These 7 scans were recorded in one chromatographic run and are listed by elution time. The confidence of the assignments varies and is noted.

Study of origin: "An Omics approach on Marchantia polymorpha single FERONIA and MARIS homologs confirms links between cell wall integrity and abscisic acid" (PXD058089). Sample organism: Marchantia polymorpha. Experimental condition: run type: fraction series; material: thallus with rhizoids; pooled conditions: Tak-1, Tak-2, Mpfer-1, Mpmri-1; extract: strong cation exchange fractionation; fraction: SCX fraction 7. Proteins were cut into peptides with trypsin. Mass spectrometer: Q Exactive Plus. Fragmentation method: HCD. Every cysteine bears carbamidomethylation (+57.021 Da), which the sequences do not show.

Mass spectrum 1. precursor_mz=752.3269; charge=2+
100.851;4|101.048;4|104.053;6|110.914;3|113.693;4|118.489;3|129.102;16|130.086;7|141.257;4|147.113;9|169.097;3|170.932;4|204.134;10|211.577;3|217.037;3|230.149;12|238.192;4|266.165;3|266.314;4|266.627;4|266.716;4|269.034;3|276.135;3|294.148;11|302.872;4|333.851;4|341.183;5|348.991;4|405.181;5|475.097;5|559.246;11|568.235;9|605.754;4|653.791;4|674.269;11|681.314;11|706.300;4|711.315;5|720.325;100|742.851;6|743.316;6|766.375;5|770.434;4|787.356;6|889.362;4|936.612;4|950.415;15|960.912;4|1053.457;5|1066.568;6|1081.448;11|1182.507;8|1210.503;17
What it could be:
  TREGN(deam)DLYMEM(ox)K, probability 95%
Intensity explained: 61%
Bonds covered: 6 of 11
Peak identities: 104.053 (Imm-M), 129.102 (y1-H2O), 130.086 (y1-NH3), 147.113 (y1), 230.149 (y2-CH4SO), 276.135 (y2-H2O), 294.148 (y2), 405.181 (y3-H2O), 559.246 (b5), 605.754 (b10(2+)), 674.269 (b6), 720.325 (precursor-CH4SO(2+)), 743.316 (precursor-H2O(2+)), 766.375 (y6-CH4SO), 787.356 (b7), 950.415 (b8), 1053.457 (y9-CH4SO), 1182.507 (a10), 1210.503 (b10)

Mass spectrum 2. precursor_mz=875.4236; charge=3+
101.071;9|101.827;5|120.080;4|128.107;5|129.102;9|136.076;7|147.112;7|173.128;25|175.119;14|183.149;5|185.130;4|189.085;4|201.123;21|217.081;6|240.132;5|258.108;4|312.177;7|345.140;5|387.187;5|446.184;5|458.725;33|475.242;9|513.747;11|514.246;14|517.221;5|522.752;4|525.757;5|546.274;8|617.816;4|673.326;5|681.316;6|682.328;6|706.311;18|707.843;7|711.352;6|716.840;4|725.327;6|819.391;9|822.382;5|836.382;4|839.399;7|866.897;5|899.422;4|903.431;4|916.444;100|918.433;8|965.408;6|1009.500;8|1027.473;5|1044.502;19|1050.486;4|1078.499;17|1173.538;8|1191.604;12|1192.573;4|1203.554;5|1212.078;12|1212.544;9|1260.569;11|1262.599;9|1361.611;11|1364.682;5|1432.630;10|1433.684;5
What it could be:
  VTGEGDDKYLIATSEQPLCAYHR isolated at M+1, probability 99%
Intensity explained: 77%
Bonds covered: 17 of 22
Peak identities: 101.071 (Imm-Q), 136.076 (Imm-Y), 173.128 (a2), 175.119 (y1), 185.130 (int IA), 189.085 (int TS), 201.123 (b2), 217.081 (int SE), 240.132 (b3-H2O), 258.108 (int EQ), 312.177 (y2), 345.140 (y5-NH3(2+)), 387.187 (b4), 446.184 (int TSEQ), 458.725 (y7(2+)), 475.242 (y3), 514.246 (y8-NH3(2+)), 522.752 (y8(2+)), 546.274 (y4), 673.326 (b13-H2O(2+)), 681.316 (y11(2+)), 682.328 (b13(2+)), 706.311 (y5), 707.843 (y12-H2O(2+)), 716.840 (y12(2+)), 819.391 (y6), 899.422 (y7-NH3), 916.444 (y7), 965.408 (b9), 1027.473 (y8-NH3), 1044.502 (y8), 1078.499 (b10), 1173.538 (y9), 1191.604 (b11), 1203.554 (y21-NH3(2+)), 1212.078 (y21(2+)), 1260.569 (y10), 1262.599 (y22(2+)), 1361.611 (y11), 1433.684 (b14-NH3)

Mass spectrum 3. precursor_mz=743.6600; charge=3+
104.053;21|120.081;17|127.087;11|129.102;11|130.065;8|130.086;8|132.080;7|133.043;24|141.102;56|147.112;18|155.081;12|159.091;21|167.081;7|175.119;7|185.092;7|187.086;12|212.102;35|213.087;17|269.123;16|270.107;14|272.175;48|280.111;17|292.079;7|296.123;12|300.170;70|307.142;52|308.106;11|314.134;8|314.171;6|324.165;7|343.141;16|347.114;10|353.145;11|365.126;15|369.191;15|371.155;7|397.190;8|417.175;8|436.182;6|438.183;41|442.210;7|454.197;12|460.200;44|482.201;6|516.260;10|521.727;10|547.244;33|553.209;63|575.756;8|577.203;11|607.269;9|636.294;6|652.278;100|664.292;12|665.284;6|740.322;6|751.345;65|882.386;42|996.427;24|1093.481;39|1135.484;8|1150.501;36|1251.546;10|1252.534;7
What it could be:
  IWCFGPDTTGPNMVVDMCK isolated at M+1, probability 99%
Intensity explained: 83%
Bonds covered: 15 of 18
Peak identities: 104.053 (Imm-M), 120.081 (Imm-F), 127.087 (int GP-CO), 129.102 (y1-H2O), 130.086 (y1-NH3), 133.043 (Imm-C(cam)), 147.112 (y1), 155.081 (int GP), 159.091 (Imm-W), 185.092 (int PD-CO), 212.102 (int PN), 213.087 (int PD), 269.123 (int GPN), 270.107 (int GPD), 272.175 (a2), 280.111 (int CF-CO), 292.079 (int MC), 296.123 (int PDT-H2O), 300.170 (b2), 307.142 (y2), 308.106 (int CF), 314.134 (int PDT), 314.171 (int VVD), 343.141 (int PNM), 347.114 (int WC), 365.126 (int CFG), 371.155 (int GPDT), 417.175 (int FGPD), 438.183 (y3), 442.210 (int PNMV), 460.200 (b3), 547.244 (y9(2+)), 553.209 (y4), 575.756 (y10(2+)), 607.269 (b4), 636.294 (a5), 652.278 (y5), 664.292 (b5), 751.345 (y6), 882.386 (y7), 996.427 (y8), 1093.481 (y9), 1135.484 (b10), 1150.501 (y10), 1251.546 (y11)

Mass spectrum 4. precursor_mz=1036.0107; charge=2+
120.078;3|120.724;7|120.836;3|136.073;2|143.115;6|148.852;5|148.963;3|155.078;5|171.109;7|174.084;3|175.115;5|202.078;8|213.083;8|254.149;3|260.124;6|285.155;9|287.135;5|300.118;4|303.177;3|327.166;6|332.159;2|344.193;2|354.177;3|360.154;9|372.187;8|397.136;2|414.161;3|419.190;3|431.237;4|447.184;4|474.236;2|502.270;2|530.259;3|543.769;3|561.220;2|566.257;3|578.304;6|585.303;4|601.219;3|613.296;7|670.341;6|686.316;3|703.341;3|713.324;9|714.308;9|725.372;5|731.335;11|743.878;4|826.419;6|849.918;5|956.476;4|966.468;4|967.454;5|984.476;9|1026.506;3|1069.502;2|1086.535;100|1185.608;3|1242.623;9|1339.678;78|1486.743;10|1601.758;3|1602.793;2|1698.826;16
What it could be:
  GINSPDFPGVPYTFFQQR isolated at M+1, probability 99%
Intensity explained: 76%
Bonds covered: 13 of 17
Peak identities: 254.149 (int PGV), 285.155 (b3), 300.118 (int SPD), 303.177 (y2), 344.193 (a4), 354.177 (b4-H2O), 360.154 (int PDF), 372.187 (b4), 414.161 (int NSPD), 431.237 (y3), 447.184 (int SPDF), 566.257 (b6-H2O), 578.304 (y4), 613.296 (int PDFPGV), 670.341 (y11(2+)), 703.341 (a7), 713.324 (b7-H2O), 714.308 (b7-NH3), 725.372 (y5), 731.335 (b7), 743.878 (y12(2+)), 826.419 (y6), 849.918 (y14(2+)), 956.476 (a10), 966.468 (b10-H2O), 967.454 (b10-NH3), 984.476 (b10), 1026.506 (precursor-H2O(2+)), 1069.502 (y8-NH3), 1086.535 (y8), 1185.608 (y9), 1242.623 (y10), 1339.678 (y11), 1486.743 (y12), 1601.758 (y13), 1698.826 (y14)

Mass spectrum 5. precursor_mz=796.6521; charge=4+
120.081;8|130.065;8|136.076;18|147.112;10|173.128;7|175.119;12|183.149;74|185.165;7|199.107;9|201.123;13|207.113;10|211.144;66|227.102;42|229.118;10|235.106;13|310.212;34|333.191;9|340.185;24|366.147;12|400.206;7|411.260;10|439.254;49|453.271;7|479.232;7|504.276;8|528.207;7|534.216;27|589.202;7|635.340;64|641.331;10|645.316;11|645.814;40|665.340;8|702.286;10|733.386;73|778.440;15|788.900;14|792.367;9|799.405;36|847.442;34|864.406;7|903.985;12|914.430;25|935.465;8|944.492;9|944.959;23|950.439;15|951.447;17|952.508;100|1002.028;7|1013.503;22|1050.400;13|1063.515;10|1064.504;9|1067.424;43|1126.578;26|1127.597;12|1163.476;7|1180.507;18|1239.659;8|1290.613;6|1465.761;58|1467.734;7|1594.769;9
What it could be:
  YAMICQENGLVPIVEPEILVDGTHSIER isolated at M+1, probability 99%
Intensity explained: 76%
Bonds covered: 17 of 27
Peak identities: 136.076 (Imm-Y), 173.128 (int SI-CO), 175.119 (y1), 183.149 (int PI-CO), 199.107 (int EP-CO), 201.123 (int SI), 207.113 (a2), 211.144 (int PI), 227.102 (int EP), 229.118 (int VE), 235.106 (b2), 310.212 (int LVP), 340.185 (int PEI), 366.147 (b3), 400.206 (y7(2+)), 439.254 (int PIVE), 453.271 (int PEIL), 479.232 (b4), 504.276 (y4), 635.340 (y17(3+)), 641.331 (y5), 733.386 (y13(2+)), 788.900 (y14-H2O(2+)), 799.405 (y7), 847.442 (y15(2+)), 903.985 (y16(2+)), 914.430 (y8), 952.508 (y17(2+)), 1002.028 (y18(2+)), 1013.503 (y9), 1050.400 (b9-NH3), 1067.424 (b9), 1126.578 (y10), 1163.476 (b10-NH3), 1180.507 (b10), 1239.659 (y11), 1465.761 (y13)

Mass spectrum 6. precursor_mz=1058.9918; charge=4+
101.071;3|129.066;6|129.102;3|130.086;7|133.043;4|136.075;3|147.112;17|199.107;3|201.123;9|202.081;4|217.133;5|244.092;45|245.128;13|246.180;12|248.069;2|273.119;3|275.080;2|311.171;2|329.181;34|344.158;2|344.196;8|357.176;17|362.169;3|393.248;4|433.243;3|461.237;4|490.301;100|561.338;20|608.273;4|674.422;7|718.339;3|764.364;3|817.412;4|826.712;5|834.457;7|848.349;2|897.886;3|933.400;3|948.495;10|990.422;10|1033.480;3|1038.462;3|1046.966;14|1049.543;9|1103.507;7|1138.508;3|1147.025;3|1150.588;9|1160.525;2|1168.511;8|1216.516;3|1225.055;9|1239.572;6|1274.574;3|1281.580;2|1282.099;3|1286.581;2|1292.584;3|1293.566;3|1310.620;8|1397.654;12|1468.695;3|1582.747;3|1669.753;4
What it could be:
  GADIPTYVM(ox)GVNEGDYSHEVANIISNASCTTNCLAPFVK isolated at M+2, probability 95%
Intensity explained: 83%
Bonds covered: 21 of 38
Peak identities: 101.071 (a2), 129.066 (b2), 129.102 (y1-H2O), 130.086 (y1-NH3), 133.043 (Imm-C(cam)), 136.075 (Imm-Y), 147.112 (y1), 199.107 (int PT), 201.123 (int IS), 202.081 (int SN), 217.133 (int PF-CO), 244.092 (b3), 245.128 (int PF), 246.180 (y2), 248.069 (int SC), 273.119 (int SNA), 275.080 (int NC), 329.181 (a4), 344.158 (int PTY-H2O), 344.196 (int PFV), 357.176 (b4), 362.169 (int PTY), 393.248 (y3), 461.237 (int PTYV), 490.301 (y4), 561.338 (y5), 608.273 (int PTYVM(ox)), 674.422 (y6), 718.339 (b7), 817.412 (b8), 834.457 (y7), 948.495 (y8), 1049.543 (y9), 1150.588 (y10), 1168.511 (b22(2+)), 1225.055 (b23(2+)), 1281.580 (b24(2+)), 1310.620 (y11), 1397.654 (y12), 1468.695 (y13), 1669.753 (y15)

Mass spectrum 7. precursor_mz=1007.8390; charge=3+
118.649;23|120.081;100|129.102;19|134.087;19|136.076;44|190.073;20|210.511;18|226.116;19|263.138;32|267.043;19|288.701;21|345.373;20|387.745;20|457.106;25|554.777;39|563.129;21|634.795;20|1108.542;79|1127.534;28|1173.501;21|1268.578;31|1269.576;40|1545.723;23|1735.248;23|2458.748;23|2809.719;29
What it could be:
  YVVLFFYPLDFTFVCPTEITAFSDK isolated at M+2, probability 60%
Peak identities: 120.081 (Imm-F), 129.102 (y1-H2O), 136.076 (Imm-Y), 263.138 (b2), 554.777 (y10(2+)), 634.795 (y11(2+)), 1108.542 (y10), 1268.578 (y11), 1269.576 (y11 13C)